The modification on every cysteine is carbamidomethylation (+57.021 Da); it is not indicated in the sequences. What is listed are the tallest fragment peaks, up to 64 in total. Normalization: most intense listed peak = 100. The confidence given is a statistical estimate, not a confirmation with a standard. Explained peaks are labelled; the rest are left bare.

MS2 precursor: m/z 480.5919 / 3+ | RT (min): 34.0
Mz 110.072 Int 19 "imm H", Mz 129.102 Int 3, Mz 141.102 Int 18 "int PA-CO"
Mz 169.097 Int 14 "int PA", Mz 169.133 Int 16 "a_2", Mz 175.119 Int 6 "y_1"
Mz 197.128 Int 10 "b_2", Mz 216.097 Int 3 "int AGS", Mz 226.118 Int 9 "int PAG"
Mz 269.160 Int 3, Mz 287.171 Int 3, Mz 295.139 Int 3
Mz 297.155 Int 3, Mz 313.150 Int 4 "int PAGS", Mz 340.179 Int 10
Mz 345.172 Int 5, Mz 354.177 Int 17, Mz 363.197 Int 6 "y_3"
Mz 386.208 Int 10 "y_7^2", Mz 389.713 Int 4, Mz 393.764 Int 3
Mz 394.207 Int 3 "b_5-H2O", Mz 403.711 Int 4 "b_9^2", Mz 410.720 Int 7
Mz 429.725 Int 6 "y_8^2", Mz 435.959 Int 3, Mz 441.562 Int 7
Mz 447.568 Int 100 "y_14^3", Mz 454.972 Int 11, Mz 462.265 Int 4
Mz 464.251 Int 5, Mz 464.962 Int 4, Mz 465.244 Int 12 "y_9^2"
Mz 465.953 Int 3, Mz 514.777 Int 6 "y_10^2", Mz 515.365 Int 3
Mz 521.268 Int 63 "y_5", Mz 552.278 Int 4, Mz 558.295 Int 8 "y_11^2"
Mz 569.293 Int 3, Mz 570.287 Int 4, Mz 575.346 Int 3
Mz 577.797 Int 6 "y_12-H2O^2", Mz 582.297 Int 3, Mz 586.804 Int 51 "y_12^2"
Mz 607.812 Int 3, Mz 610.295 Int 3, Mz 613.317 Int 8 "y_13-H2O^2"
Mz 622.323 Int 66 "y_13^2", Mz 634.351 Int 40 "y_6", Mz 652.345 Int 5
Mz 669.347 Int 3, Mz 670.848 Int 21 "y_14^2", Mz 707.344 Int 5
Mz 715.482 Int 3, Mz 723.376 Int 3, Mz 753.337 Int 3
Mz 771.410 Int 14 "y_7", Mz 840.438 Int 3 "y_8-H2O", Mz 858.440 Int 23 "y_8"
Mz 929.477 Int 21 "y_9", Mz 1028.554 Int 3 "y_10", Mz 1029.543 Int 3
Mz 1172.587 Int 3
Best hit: VPAGSVASHLGTTSR
Certainty: 99%
PTMs: none
Formula: C60H102N20O21
Calculated mass: 1438.7528 Da
Error: +0.7 ppm
Bond coverage: 12 of 14
Residues whose order the peaks leave open: G11-T12, T13-S14

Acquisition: The sample was obtained from Homo sapiens. Fragmentation | HCD.